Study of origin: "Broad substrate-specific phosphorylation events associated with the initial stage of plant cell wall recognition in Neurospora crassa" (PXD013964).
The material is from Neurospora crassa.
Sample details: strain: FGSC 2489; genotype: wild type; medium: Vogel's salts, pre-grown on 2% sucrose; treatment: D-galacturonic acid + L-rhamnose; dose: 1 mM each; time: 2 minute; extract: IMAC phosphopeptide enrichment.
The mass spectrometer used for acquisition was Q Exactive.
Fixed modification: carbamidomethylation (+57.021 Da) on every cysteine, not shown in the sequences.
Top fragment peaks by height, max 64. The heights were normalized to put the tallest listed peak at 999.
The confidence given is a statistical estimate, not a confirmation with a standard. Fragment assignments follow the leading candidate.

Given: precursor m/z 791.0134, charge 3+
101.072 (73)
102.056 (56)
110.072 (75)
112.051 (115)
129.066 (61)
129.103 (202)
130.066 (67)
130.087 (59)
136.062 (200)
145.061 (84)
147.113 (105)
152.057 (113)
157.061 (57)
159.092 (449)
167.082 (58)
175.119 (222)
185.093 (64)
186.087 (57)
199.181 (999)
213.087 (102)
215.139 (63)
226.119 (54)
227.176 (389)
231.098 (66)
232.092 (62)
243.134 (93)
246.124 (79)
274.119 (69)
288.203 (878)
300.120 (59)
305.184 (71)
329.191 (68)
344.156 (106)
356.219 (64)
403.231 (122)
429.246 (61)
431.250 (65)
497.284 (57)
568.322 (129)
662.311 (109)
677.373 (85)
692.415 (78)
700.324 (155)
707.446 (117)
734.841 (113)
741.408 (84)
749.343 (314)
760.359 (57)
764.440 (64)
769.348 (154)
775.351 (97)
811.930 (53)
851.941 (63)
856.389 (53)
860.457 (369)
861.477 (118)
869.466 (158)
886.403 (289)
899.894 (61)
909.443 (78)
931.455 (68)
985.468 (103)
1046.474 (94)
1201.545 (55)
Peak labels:
102.056 → imm. E
110.072 → imm. H
145.061 → int. SG
175.119 → y1
199.181 → a2
213.087 → int. ET-H2O
215.139 → int. IE-CO
227.176 → b2
231.098 → int. ET
232.092 → int. SSG
243.134 → int. IE
288.203 → y2
356.219 → b3
403.231 → y3
662.311 → y6
700.324 → y13(2+)
734.841 → y14-H3PO4(2+)
749.343 → y7
886.403 → y8
985.468 → y9
1201.545 → y11
Peptide candidates:
  LIETSSSSS[+79.9663]PTSEVHSSGDDLR: 0.80
  anything else: 0.20
Observed mass: 2370.018 Da